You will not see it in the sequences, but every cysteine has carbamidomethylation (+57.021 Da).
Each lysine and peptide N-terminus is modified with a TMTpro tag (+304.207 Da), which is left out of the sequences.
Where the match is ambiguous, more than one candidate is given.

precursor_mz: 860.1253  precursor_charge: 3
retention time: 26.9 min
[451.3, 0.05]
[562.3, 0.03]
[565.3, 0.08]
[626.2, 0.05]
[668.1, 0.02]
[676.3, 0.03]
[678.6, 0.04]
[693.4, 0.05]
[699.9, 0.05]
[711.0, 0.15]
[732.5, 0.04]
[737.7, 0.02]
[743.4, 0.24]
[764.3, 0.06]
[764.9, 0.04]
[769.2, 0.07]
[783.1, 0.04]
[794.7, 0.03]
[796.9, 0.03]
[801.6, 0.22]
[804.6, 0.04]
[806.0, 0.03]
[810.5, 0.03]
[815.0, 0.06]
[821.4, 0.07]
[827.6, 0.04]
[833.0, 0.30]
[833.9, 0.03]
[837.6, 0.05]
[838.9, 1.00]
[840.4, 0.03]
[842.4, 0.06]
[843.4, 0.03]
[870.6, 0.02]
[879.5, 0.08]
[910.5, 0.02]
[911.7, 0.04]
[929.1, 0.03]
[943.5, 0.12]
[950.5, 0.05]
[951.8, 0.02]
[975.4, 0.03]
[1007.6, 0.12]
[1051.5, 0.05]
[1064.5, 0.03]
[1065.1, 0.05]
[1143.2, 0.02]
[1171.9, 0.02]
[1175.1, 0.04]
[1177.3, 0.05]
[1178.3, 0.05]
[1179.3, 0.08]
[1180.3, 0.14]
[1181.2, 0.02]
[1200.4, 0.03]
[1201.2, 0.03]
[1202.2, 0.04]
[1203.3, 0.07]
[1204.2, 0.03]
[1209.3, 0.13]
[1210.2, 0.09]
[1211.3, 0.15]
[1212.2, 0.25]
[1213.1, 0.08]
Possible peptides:
- KQEEQM[+15.9949]ETEQQNK (prob. 99%)
Mods: oxidation on M6
Calculated mass: 2577.3526 Da
Precursor mass error: +0.6 ppm
Matched intensity: 12%
Bond coverage: 6 of 12
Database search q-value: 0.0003
Protein's organism: Homo sapiens
Precursor neutral mass: 2577.354 Da
Assignments: 451.3 y1 +K | 565.3 y2 +N | 693.4 y3 +Q | 821.4 y4 +Q | 950.5 y5 +E | 1051.5 y6 +T | 943.5 b10++ | 1007.6 b11++ +Q | 837.6 a2

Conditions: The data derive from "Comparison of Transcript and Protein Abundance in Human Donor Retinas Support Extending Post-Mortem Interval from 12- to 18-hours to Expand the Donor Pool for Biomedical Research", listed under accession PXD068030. The analysed material came from Homo sapiens. Sample conditions: material: retina (macular punch inferior to fovea); mixed in multiplex: post-mortem interval 12 h and 18 h, 7 donors; fraction: high pH fraction 23% acetonitrile. The sample was digested using trypsin. Mass spectrometer Orbitrap Eclipse, fragmentation CID. The fragment scans are low resolution (about ±0.5 m/z).